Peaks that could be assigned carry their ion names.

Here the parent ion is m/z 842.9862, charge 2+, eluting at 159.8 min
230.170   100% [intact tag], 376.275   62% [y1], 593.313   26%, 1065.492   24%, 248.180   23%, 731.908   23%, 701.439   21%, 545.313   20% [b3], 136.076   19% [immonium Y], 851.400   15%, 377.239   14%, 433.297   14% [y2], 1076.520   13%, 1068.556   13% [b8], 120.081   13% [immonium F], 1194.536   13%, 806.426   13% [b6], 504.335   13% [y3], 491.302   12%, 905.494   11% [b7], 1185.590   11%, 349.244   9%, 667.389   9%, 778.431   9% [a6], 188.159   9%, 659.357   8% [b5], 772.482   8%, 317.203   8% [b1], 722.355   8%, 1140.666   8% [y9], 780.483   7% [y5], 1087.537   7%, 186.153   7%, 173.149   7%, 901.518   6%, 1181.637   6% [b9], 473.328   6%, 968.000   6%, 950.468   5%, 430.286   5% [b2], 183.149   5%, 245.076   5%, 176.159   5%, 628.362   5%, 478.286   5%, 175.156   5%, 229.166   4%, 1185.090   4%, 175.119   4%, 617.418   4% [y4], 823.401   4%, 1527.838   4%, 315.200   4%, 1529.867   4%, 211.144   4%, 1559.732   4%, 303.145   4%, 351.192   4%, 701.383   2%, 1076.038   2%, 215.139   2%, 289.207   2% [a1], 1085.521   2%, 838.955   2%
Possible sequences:
1) [+229.1629]-SLDGGFVYIAGK[+229.1629] [0.99]
Chemical formula: C73[13C]8H127N15[15N]2O21 | Theoretical neutral mass: 1683.9602 Da | Intensity explained: 48% | Backbone bonds with an ion: 10 of 11 | Taxon: Homo sapiens

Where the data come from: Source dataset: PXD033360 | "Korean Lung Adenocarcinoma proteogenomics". The sample was sourced from Homo sapiens. Sample conditions: material: lung tissue; clinical group: never-smoker lung adenocarcinoma without EGFR or ALK alteration; extract: tryptic peptides, high-pH reversed-phase fraction, global proteome; fraction: 15. Peptides were produced with trypsin as the protease. Acquisition: HCD on Q Exactive.